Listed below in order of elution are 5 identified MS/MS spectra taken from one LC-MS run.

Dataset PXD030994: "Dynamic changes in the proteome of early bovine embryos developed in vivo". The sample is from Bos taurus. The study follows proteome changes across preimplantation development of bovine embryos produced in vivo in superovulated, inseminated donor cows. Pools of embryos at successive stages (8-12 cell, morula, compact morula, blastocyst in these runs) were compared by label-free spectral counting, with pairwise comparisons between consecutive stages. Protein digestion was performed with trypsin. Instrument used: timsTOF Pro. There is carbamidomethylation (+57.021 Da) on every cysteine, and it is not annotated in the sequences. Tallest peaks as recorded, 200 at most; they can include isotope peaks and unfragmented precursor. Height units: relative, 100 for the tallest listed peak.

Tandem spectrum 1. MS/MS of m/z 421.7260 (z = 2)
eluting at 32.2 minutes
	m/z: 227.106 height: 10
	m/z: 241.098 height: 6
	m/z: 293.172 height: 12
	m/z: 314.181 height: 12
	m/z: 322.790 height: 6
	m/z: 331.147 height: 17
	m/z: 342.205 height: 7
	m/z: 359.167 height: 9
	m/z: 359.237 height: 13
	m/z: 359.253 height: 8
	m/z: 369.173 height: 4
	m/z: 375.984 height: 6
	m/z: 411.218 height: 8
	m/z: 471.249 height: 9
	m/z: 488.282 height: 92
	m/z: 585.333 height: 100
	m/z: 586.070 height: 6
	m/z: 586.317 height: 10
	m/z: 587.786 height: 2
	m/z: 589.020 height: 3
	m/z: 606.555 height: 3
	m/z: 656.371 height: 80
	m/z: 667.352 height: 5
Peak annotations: 293.172: y5²⁺, 359.237: y3, 471.249: y4-NH3, 488.282: y4, 585.333: y5, 656.371: y6
Sequence: WAPELAR - very high, 99%
Mods: none
Explained intensity: 71%
Backbone bonds with an ion: 4 of 6
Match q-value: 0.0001
Protein's organism: Bos taurus
Order taken from the database: L5-R7

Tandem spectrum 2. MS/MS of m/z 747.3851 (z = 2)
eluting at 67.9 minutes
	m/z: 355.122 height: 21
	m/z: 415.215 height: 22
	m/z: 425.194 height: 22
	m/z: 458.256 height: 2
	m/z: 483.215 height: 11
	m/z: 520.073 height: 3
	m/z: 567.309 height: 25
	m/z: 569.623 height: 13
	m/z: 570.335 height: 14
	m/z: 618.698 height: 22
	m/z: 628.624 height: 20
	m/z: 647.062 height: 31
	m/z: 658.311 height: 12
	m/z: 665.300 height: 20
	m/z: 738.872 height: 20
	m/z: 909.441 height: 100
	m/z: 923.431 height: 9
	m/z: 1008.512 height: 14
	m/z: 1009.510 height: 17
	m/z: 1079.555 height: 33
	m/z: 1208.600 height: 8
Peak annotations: 415.215: b4, 567.309: b6-H2O, 738.872: prec-NH3²⁺, 909.441: y8, 1008.512: y9, 1009.510: y9 isotope, 1079.555: y10, 1208.600: y11
Sequence: ALTEAVMFDNAIAK - high, 90%
Mods: none
Explained intensity: 54%
Backbone bonds with an ion: 4 of 13
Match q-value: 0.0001
Order taken from the database: A1-T3, M7-K14

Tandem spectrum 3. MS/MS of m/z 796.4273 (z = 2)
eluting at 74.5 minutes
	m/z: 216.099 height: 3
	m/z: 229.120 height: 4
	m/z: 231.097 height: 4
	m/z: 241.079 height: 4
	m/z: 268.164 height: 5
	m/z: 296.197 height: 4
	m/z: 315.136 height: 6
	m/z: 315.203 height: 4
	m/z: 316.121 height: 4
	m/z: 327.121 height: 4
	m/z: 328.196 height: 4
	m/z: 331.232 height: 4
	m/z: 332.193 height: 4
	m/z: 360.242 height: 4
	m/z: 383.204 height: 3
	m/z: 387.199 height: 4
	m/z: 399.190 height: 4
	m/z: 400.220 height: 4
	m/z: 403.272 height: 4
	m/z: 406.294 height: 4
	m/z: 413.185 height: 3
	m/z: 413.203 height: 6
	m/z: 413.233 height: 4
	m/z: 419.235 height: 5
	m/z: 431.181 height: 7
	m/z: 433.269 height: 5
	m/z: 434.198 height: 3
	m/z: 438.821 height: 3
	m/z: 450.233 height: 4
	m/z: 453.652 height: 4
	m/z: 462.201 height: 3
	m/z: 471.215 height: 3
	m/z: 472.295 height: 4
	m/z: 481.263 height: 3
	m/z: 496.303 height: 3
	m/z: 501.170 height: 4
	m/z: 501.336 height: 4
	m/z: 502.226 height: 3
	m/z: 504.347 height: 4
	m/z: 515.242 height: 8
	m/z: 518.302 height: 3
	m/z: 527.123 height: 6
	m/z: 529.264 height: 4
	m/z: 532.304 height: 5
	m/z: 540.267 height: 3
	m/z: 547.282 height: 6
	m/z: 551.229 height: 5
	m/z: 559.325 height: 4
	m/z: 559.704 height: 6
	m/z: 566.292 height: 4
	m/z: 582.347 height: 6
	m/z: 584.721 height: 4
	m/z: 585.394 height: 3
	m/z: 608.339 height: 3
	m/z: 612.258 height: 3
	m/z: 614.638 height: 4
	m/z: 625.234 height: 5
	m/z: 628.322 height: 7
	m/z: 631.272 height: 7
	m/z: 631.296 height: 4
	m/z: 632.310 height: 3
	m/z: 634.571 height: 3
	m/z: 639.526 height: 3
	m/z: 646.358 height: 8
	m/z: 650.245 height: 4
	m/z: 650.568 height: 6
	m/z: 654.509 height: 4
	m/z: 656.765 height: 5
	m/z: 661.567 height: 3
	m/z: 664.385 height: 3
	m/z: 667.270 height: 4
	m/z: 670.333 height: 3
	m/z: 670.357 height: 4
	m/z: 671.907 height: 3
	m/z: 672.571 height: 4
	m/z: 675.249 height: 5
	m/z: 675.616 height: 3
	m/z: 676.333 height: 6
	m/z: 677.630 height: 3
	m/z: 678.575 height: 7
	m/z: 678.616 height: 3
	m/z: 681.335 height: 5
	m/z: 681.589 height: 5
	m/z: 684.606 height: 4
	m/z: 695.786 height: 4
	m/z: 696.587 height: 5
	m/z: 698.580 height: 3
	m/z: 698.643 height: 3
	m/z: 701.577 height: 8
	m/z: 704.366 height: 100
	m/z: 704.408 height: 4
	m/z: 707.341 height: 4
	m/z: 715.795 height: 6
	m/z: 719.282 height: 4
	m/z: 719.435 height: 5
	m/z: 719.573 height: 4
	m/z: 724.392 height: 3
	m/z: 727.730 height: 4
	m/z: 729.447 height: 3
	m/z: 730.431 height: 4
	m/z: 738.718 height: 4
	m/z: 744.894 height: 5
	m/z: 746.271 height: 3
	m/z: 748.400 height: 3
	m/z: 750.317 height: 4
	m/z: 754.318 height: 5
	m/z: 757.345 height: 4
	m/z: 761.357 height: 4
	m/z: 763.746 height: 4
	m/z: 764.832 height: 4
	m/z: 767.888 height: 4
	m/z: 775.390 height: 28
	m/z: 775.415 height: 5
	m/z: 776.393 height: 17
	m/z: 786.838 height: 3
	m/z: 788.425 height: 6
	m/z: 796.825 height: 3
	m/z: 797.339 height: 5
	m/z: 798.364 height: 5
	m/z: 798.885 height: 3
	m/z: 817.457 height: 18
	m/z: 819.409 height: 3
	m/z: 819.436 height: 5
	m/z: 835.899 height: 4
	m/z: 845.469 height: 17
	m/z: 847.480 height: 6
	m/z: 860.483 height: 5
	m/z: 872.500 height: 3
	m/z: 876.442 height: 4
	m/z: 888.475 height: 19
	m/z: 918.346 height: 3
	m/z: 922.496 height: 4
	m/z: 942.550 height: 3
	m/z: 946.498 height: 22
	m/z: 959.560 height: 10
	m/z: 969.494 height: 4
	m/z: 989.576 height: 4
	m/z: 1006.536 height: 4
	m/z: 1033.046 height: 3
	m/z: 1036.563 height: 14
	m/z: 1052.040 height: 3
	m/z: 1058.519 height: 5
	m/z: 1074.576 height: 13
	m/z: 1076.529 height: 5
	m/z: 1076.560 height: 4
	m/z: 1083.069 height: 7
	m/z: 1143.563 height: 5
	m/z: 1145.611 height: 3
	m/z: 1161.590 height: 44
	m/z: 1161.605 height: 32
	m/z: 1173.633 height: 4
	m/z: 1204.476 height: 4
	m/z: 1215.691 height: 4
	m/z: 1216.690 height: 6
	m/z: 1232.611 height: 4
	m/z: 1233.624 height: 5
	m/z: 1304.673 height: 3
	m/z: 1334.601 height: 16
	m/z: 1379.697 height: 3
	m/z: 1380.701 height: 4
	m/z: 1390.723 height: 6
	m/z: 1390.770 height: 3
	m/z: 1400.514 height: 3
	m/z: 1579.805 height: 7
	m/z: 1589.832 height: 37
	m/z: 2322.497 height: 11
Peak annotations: 332.193: LFA internal, 400.220: y7-H2O²⁺, 419.235: y3, 434.198: FASQ internal, 518.302: b5, 529.264: y9-NH3²⁺, 646.358: b6, 681.335: y12-H2O²⁺, 704.366: y6, 775.390: b7, 776.393: b7 isotope, 817.457: y7, 860.483: a8, 888.475: b8, 946.498: y8, 1074.576: y9, 1143.563: y10-H2O, 1161.590: y10, 1232.611: y11, 1233.624: y11 isotope, 1379.697: y12, 1380.701: y12 isotope
Sequence: VLFASQEIPTSPFR - very high, 99%
Mods: none
Explained intensity: 31%
Backbone bonds with an ion: 8 of 13
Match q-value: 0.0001
Protein's organism: Bos taurus
Order taken from the database: V1-L2, P9-S11, P12-R14

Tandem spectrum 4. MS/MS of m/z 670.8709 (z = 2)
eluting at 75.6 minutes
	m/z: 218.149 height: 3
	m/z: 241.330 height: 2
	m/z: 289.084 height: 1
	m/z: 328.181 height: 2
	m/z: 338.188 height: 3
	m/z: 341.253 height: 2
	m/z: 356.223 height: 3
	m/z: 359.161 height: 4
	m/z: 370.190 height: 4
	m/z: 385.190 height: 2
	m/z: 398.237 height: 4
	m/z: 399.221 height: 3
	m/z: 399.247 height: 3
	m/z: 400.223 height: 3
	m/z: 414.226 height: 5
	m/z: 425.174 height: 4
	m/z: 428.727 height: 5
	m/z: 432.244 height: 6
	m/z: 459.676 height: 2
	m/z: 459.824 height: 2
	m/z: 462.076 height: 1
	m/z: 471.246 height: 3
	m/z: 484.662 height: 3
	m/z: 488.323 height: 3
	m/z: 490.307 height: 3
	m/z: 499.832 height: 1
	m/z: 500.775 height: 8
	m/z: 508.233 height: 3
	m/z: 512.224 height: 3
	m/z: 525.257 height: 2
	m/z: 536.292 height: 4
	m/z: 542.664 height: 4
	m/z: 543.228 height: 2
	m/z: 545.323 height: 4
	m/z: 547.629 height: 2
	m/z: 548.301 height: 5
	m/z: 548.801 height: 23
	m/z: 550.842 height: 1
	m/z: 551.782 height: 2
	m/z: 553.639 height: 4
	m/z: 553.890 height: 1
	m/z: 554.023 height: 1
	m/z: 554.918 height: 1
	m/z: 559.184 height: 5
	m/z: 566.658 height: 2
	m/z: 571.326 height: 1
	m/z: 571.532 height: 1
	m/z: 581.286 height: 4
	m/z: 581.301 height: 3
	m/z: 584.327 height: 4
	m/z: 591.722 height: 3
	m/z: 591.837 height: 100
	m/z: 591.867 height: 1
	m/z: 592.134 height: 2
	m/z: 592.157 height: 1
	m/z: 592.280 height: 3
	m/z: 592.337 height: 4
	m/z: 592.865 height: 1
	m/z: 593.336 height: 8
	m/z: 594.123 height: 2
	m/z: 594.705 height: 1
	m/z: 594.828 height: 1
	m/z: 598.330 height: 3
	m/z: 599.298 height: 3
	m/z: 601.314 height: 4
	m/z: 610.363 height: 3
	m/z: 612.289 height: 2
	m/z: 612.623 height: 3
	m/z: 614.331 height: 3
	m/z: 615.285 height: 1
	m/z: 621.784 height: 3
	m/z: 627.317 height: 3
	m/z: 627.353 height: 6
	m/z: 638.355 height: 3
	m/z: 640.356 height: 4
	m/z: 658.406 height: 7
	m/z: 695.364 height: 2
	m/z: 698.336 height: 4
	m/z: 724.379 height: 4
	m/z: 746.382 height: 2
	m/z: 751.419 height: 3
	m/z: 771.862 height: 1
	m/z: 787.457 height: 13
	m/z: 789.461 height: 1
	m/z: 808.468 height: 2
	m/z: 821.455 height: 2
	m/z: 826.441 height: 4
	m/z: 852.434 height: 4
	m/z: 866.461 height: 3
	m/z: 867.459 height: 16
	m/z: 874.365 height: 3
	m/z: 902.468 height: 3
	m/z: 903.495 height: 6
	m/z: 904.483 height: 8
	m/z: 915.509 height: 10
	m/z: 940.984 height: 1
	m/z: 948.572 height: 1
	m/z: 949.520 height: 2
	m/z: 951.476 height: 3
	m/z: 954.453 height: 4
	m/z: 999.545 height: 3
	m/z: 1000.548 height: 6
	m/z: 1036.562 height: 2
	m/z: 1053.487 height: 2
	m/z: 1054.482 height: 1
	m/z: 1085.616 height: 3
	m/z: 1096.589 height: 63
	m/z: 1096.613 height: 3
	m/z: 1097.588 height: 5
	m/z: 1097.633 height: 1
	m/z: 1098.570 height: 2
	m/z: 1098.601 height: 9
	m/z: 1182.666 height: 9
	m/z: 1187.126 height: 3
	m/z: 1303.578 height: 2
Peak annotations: 218.149: y2, 399.221: LDVA internal, 414.226: y4-H2O, 432.244: y4, 471.246: ELLD internal, 545.323: y5, 591.837: y11²⁺, 627.353: y12²⁺, 658.406: y6, 787.457: y7, 915.509: y8, 1085.616: y10, 1182.666: y11
Sequence: SAPGIQELLDVAK - very high, 99%
Mods: none
Explained intensity: 31%
Backbone bonds with an ion: 9 of 12
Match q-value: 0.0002
Protein's organism: Bos taurus
Order taken from the database: G4-I5, D10-V11, A12-K13

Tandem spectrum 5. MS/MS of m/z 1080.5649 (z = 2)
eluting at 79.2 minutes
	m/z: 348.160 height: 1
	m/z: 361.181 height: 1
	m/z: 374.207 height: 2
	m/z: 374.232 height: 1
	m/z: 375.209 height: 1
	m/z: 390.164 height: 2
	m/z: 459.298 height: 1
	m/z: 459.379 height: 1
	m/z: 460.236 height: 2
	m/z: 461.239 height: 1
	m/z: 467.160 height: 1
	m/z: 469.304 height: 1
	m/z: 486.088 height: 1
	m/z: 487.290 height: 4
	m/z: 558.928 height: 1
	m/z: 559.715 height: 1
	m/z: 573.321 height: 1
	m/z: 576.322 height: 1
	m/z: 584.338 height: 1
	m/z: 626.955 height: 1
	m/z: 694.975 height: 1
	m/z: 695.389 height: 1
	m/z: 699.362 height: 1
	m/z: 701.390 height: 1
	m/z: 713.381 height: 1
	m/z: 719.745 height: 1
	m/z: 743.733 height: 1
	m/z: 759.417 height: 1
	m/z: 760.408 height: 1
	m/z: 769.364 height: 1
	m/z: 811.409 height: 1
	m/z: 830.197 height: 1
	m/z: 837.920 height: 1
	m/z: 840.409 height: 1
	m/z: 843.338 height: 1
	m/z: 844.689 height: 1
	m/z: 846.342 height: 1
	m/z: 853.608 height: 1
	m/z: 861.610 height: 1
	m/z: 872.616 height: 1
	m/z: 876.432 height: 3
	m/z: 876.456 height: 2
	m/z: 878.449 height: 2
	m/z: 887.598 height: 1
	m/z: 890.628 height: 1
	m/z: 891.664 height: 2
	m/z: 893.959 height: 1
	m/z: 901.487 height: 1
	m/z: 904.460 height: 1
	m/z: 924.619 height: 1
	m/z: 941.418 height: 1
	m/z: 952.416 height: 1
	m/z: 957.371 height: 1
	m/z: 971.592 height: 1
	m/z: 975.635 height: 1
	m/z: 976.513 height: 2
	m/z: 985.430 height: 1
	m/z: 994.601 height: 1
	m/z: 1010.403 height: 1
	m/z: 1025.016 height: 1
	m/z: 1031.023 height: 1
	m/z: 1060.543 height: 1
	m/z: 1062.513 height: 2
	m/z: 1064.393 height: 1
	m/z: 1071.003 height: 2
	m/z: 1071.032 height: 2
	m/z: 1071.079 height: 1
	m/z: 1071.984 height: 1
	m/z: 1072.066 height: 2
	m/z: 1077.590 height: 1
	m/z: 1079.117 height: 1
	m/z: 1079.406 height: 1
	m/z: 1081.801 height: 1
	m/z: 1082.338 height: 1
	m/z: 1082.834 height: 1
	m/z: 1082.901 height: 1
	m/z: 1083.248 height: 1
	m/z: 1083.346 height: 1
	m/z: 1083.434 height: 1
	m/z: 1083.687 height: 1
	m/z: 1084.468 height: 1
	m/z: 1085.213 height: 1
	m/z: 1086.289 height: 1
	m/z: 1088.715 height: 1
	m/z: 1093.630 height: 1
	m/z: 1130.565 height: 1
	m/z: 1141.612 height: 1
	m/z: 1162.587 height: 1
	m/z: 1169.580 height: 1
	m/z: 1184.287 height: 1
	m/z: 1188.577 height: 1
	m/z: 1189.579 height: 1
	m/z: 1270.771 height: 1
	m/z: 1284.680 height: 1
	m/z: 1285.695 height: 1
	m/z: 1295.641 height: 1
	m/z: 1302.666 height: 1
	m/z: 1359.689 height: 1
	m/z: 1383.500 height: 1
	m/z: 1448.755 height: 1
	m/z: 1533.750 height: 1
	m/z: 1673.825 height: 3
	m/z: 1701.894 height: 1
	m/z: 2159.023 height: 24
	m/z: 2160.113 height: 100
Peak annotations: 374.207: b3, 375.209: b3 isotope, 459.298: a4, 460.236: y4, 461.239: y4 isotope, 487.290: b4, 573.321: y5, 584.338: b5, 701.390: y6, 713.381: b6, 876.456: b7, 893.959: y16²⁺, 1060.543: b9, 1072.066: prec-NH3²⁺, 1188.577: b10, 1189.579: b10 isotope, 1284.680: y12, 1673.825: y15, 2160.113: prec
Sequence: LPYLPEYPSQLTGQLPSEK - high, 90%
Mods: none
Explained intensity: 57%
Backbone bonds with an ion: 10 of 18
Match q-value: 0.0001
Protein's organism: Bos taurus
Order taken from the database: L1-Y3, P8-S9, L11-G13, P16-K19